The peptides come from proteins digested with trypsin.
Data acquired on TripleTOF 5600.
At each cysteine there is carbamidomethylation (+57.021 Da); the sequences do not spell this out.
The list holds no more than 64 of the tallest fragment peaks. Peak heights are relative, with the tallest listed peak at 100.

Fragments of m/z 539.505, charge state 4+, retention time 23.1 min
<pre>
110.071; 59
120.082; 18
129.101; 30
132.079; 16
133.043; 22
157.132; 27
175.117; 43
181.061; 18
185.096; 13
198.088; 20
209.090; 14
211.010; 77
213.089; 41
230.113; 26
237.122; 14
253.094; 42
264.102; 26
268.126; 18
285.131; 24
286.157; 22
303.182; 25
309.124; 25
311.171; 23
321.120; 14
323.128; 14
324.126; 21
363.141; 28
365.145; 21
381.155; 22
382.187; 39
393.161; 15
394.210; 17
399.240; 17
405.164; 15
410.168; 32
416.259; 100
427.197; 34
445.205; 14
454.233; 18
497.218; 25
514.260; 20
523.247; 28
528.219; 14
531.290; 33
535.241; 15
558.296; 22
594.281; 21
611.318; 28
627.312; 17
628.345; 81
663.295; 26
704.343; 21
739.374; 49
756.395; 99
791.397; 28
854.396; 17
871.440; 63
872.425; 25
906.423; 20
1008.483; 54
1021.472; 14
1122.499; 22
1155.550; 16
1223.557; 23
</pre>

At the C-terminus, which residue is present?
Arginine, i.e. R.

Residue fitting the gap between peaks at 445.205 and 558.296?
The gap amounts to 113.091; the matching residue is leucine or isoleucine (L/I) at residue mass 113.084.

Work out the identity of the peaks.
y1 +R 175.117; y2 +Q 303.182; y3 +L 416.259; y4 +D 531.290; y5 +P 628.345; y6 +Q 756.395; y7 +D 871.440; y8 +H 1008.483; y9 +F 1155.550; b2 +TQ 230.113; b4 +TN 445.205; b5 +L 558.296; y2-NH3 286.157; y3-NH3 399.240; y4-NH3 514.260; y6-NH3 739.374; y7-NH3 854.396; b2-NH3 213.089; b4-H2O 427.197; b6-H2O 611.318; parent-NH3^4 535.241; int(HD) 253.094; int(PFH) 382.187; int(QPDL) 454.233; int(PFHD) 497.218; int(FHDQ) 528.219; imm(H) 110.071; imm(F) 120.082; imm(C(cam)) 133.043

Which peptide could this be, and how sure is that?
TQTNLANCPFHDQPDLQR
Assignment confidence: confident, 99%

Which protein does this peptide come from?
Cystatin-C (CST3, O97862), residues 104 to 121.